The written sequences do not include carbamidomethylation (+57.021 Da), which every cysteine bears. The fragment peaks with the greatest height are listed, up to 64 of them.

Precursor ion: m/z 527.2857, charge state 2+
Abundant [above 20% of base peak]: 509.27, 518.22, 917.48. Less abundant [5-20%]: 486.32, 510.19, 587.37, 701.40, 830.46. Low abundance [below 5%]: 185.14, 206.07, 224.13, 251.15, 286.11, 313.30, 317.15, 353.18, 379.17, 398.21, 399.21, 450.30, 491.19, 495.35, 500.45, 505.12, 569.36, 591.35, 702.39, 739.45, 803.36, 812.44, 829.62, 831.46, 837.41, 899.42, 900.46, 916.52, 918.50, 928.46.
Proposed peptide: K[Label:13C(6)15N(2)]SENTSITR[Label:13C(6)15N(4)] [secure]
Modified residues: a heavy SILAC label on K1 and a heavy SILAC label on R9; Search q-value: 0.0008; From protein: ATP-dependent Clp protease ATP-binding subunit ClpX (clpX, A6QHK8); Residues: 190-198; Species: Staphylococcus aureus; Observed mass: 1052.557 Da; Order taken from the database: I7-T8
Matched peaks:
m/z 185.14: y1
m/z 399.21: y3
m/z 486.32: y4
m/z 518.22: parent-H2O(2+)
m/z 587.37: y5
m/z 701.40: y6
m/z 702.39: y6 isotope
m/z 830.46: y7
m/z 831.46: y7 isotope
m/z 899.42: y8-H2O
m/z 917.48: y8
m/z 918.50: y8 isotope

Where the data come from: The specimen is from Staphylococcus aureus subsp. aureus str. Newman. The sample: strain: Newman; material: cells; medium: chemically defined medium without methionine; treatment: methionine addition after methionine deprivation; dose: 10 mM methionine. Proteins were proteolysed with trypsin. Fragment m/z values are accurate only to about 0.5.